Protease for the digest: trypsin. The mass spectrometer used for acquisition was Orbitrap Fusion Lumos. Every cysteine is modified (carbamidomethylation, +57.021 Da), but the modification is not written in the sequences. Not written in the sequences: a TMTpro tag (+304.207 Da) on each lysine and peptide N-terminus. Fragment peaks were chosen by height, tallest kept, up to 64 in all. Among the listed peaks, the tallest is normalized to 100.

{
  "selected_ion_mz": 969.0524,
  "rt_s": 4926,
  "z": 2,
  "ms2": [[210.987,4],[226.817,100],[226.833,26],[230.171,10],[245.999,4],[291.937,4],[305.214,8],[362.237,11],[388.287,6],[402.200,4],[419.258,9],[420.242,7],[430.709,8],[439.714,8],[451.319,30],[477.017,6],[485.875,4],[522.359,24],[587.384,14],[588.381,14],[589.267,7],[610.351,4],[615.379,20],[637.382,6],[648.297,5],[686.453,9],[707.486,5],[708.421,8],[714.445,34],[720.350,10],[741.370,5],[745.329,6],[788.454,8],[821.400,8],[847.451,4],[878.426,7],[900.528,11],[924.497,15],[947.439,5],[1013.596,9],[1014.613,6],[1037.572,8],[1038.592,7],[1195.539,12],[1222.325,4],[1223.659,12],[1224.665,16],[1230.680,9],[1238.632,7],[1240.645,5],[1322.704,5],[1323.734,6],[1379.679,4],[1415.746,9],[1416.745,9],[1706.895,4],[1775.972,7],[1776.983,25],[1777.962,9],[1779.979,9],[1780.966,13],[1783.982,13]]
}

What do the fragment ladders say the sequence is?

In neutral form, the 2+ precursor at m/z 969.0524 has a mass of 1936.090 Da.

y ions, from the C-terminus, starting at water plus a proton (19.018):
y1 451.319: +432.301 = K(+304.21)
y2 522.359: +71.040 = A
y3 637.382: +115.023 = D
y4 708.421: +71.039 = A
y6 924.497: +216.076 = a gap that could be D + T, or E + S
y7 1037.572: +113.075 = L/I
y8 1223.659: +186.087 = W
End of the y ladder to MH+: 713.44 = a gap, left open

b ladder, read from the N-terminal end, beginning with a proton (1.007):
b1 362.237: +361.230 = G with the terminal +304.21
b2 419.258: +57.021 = G
b4 615.379: +196.121 = a gap that could be P + V
b5 714.445: +99.066 = V
b6 900.528: +186.083 = W
b7 1013.596: +113.068 = L/I
b? 1415.746: +402.150 = a gap, left open
Difference between MH+ less water and the last b ion: 503.34 = a gap that could be A + K(+304.21)

Reading, N- to C-terminus: GG[196.121]VWL[216.076]ADAK (unresolved stretches are given as masses). Any L could be I.

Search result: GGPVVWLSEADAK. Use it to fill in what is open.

The gap of 196.121 is PV, calculated 196.121.
The gap of 216.076 is SE, calculated 216.075.
Calculated mass 1936.092 Da; observed 1936.090 Da.

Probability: 0.99
Annotated peaks:
451.319 y1
522.359 y2
637.382 y3
708.421 y4
924.497 y6
1037.572 y7
1223.659 y8
362.237 b1
419.258 b2
615.379 b4
714.445 b5
900.528 b6
1013.596 b7
1415.746 b11
587.384 a4
686.453 a5
305.214 cleaved tag
1224.665 y8 iso1
1416.745 b11 iso1